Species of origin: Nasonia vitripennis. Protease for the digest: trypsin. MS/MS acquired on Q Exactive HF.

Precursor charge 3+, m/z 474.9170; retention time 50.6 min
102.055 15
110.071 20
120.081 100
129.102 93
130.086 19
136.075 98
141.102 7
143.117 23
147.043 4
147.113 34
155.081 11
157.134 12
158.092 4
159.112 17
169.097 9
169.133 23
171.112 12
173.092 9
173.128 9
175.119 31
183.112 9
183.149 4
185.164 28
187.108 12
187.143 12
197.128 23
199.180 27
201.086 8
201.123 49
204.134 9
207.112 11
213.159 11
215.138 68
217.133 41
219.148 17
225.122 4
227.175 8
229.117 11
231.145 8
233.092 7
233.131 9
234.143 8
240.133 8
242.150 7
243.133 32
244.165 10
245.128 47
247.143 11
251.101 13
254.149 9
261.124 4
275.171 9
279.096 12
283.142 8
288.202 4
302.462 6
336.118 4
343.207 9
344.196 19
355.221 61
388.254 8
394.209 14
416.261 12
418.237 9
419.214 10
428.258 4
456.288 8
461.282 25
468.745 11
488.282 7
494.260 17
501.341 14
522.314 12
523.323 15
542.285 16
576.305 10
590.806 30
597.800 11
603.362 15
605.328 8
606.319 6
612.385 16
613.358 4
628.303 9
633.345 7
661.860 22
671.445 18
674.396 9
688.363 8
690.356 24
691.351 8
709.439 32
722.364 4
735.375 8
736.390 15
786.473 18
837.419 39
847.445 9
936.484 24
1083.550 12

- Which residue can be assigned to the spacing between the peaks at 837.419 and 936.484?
  The difference is 99.065, which corresponds to valine (V), residue mass 99.068.

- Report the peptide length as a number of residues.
  The peptide is 12 residues long.

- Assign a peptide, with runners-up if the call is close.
  1. IEPFVFNDGTRK (firm)

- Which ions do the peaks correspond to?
  immonium E = 102.055; immonium F = 120.081; y1-H2O = 129.102; y1-NH3 = 130.086; y1 = 147.113; a2 = 215.138; b2-H2O = 225.122; y4++ = 231.145; b2 = 243.133; internal PFV = 344.196; y10+++ = 394.209; y7++ = 419.214; y4 = 461.282; y8++ = 468.745; y9++ = 542.285; y5 = 576.305; y10++ = 590.806; y6 = 690.356; y7 = 837.419; b7 = 847.445; y8 = 936.484; y9 = 1083.550
Probable co-eluting peptide: YDGIILAGK (2+, m/z 475.27): y2 = 204.134; y3 = 275.171; b2 = 279.096; b3 = 336.118; y4 = 388.254; y5 = 501.341; y7 = 671.445; y8 = 786.473